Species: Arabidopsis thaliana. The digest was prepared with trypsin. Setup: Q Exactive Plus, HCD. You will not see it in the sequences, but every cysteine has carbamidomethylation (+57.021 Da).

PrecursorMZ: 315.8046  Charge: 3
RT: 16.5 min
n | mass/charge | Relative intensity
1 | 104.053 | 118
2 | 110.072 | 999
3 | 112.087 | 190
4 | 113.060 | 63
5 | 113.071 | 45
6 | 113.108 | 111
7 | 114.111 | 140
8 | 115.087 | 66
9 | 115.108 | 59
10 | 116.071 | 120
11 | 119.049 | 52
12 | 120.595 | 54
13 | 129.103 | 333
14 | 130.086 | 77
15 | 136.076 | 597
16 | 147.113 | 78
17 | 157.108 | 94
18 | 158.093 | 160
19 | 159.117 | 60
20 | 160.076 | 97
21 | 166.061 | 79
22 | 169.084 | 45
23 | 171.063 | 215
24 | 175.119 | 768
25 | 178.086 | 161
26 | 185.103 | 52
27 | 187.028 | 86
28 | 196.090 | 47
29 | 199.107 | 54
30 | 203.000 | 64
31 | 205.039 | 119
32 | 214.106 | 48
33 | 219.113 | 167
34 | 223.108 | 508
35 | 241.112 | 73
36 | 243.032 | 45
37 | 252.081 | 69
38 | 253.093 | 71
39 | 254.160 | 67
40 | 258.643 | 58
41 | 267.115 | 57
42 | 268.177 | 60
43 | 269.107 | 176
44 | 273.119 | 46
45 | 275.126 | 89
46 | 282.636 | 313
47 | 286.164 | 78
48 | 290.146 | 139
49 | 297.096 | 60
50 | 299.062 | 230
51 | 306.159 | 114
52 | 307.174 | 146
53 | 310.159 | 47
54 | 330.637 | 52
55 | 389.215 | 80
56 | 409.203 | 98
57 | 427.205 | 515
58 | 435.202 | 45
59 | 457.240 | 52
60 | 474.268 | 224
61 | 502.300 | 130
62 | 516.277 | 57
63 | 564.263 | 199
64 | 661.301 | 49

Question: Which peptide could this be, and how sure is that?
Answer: SYMHHDR (95%)

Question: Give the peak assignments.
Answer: y1 +R 175.119, y2 +D 290.146, y3 +H 427.205, y3^2 214.106, y4 +H 564.263, y4^2 282.636, y1-H2O 157.108, y1-NH3 158.093, y2-NH3 273.119, a2 223.108, internal MH-CO 241.112, internal HD 253.093, internal MH 269.107, internal HH 275.126, Imm-M 104.053, Imm-H 110.072, Imm-R-NH3 112.087, Imm-Y 136.076

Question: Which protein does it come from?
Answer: Probable leucine-rich repeat receptor-like protein kinase At1g35710 (At1g35710, Q9LP24), residues 967 to 973 (not unique: other genes encoding it, 8).

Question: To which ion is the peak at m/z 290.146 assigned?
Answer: m/z 290.146 is due to y2, that is, the last 2 residues (DR), charge 1+.